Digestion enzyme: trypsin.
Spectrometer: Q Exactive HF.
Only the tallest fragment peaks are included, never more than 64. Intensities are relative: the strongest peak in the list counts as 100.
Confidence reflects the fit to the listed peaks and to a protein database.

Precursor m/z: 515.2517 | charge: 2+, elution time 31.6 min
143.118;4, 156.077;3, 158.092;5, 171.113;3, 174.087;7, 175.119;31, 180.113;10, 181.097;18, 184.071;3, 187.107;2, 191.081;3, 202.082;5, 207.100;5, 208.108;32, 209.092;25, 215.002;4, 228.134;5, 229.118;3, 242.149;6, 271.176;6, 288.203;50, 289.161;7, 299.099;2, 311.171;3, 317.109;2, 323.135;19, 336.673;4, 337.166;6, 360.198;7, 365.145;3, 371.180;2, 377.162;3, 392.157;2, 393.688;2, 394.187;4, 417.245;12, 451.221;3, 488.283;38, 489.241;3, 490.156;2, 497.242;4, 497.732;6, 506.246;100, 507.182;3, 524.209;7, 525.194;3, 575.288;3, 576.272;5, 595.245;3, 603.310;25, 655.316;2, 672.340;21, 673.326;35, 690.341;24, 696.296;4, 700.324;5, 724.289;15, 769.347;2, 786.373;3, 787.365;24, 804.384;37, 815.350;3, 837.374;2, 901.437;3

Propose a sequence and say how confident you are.
QPNSDAELR - very high

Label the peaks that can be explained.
{"y(1)": 175.12, "y(2)": 288.20, "y(3)": 417.25, "y(4)": 488.28, "y(5)": 603.31, "y(6)": 690.34, "y(7)": 804.38, "y(8)": 901.44, "y(8)++": 451.22, "y(1)-NH3": 158.09, "y(2)-NH3": 271.18, "y(7)-H2O": 786.37, "y(7)-NH3": 787.37, "y(7)-H2O++": 393.69, "y(7)-NH3++": 394.19, "b(2)-H2O": 208.11, "b(2)-NH3": 209.09, "b(3)-NH3": 323.14, "b(5)-H2O": 524.21, "b(5)-NH3": 525.19, "b(6)-H2O": 595.25, "b(7)-H2O": 724.29, "b(8)-H2O": 837.37, "prec-H2O++": 506.25, "internal NS-CO": 174.09, "internal NS-H2O": 184.07, "internal NS": 202.08, "internal NSD-H2O": 299.10, "internal NSD": 317.11}

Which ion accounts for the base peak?
The peak at m/z 506.246 is the ion prec-H2O++, which here means the whole peptide after loss of water.

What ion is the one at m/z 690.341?
The ion at m/z 690.341 is y(6), corresponding to the last 6 residues (SDAELR), charge 1+.

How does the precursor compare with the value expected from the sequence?
The mass error is +0.2 ppm, as the calculated m/z is 515.2516.

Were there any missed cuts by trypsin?
The peptide contains none.